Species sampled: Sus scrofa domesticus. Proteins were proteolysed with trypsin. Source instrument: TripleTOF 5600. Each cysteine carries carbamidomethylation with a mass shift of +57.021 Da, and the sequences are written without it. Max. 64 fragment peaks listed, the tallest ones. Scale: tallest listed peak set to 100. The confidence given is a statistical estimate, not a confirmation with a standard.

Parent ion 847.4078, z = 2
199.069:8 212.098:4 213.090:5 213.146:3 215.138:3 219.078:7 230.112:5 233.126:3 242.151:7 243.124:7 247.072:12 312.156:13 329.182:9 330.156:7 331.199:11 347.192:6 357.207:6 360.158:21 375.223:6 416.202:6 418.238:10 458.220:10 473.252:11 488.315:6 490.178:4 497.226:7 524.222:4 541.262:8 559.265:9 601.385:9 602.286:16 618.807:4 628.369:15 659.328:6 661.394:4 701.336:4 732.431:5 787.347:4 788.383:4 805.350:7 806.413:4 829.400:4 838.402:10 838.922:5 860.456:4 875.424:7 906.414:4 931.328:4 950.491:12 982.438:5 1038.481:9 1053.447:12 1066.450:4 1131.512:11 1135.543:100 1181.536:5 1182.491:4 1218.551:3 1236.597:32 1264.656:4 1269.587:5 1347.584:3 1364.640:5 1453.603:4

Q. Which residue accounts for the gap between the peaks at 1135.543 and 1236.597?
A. The gap equals 101.054 and corresponds to threonine (T), which has a residue mass of 101.048.

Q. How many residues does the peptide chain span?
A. A total of 15 residues.

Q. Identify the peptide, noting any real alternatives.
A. {"ESLQTPYSCPLSPSK": 0.99}

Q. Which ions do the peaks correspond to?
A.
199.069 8 b2-H2O
212.098 4 ?
213.090 5 ?
213.146 3 ?
215.138 3 ?
219.078 7 ?
230.112 5 internal QT
233.126 3 ?
242.151 7 ?
243.124 7 ?
247.072 12 ?
312.156 13 b3-H2O
329.182 9 internal SLQ
330.156 7 ?
331.199 11 y3
347.192 6 ?
357.207 6 ?
360.158 21 ?
375.223 6 ?
416.202 6 ?
418.238 10 ?
458.220 10 b4
473.252 11 ?
488.315 6 ?
490.178 4 ?
497.226 7 ?
524.222 4 ?
541.262 8 b5-H2O
559.265 9 b5
601.385 9 ?
602.286 16 ?
618.807 4 y11++
628.369 15 y6
659.328 6 ?
661.394 4 ?
701.336 4 ?
732.431 5 ?
787.347 4 ?
788.383 4 y7
805.350 7 ?
806.413 4 ?
829.400 4 ?
838.402 10 precursor-H2O++
838.922 5 ?
860.456 4 ?
875.424 7 y8
906.414 4 b8
931.328 4 ?
950.491 12 ?
982.438 5 ?
1038.481 9 y9
1053.447 12 ?
1066.450 4 b9
1131.512 11 ?
1135.543 100 y10
1181.536 5 ?
1182.491 4 ?
1218.551 3 ?
1236.597 32 y11
1264.656 4 ?
1269.587 5 ?
1347.584 3 ?
1364.640 5 y12
1453.603 4 ?